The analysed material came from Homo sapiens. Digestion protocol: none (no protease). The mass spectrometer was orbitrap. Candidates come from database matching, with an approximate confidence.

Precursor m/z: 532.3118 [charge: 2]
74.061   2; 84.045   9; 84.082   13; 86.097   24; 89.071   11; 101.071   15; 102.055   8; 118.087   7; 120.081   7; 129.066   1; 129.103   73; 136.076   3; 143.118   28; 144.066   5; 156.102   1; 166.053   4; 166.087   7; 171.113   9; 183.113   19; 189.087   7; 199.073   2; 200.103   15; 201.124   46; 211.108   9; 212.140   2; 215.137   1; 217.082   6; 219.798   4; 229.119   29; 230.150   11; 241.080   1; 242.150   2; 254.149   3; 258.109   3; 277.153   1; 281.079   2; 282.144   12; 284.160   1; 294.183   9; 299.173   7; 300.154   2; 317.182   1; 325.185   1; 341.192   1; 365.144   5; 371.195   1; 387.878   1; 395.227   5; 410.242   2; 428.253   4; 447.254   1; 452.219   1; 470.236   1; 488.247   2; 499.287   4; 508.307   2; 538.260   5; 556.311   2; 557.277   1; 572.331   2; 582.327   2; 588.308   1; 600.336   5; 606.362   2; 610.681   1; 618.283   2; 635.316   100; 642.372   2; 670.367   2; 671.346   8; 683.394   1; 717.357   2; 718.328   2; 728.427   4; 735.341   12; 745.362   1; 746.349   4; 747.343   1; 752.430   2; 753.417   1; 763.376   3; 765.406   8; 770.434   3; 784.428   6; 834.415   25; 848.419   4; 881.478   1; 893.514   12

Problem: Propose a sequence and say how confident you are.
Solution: AVKEQITKF
Probability correct: 0.99
Runners-up: none

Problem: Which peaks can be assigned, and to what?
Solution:
mz,ion
74.061,immonium T
84.045,immonium E-H2O
84.082,immonium K-NH3
86.097,immonium L/I
101.071,immonium Q
102.055,immonium E
120.081,immonium F
143.118,a2
166.087,y1
171.113,b2
277.153,y2-NH3
294.183,y2
395.227,y3
410.242,b4-H2O
428.253,b4
447.254,y7 2+
508.307,y4
556.311,b5
752.430,b7-H2O
753.417,b7-NH3
765.406,y6
770.434,b7
893.514,y7

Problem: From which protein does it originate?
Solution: Heat shock 70 kDa protein 4L (HSPA4L, O95757), residues 349 to 357.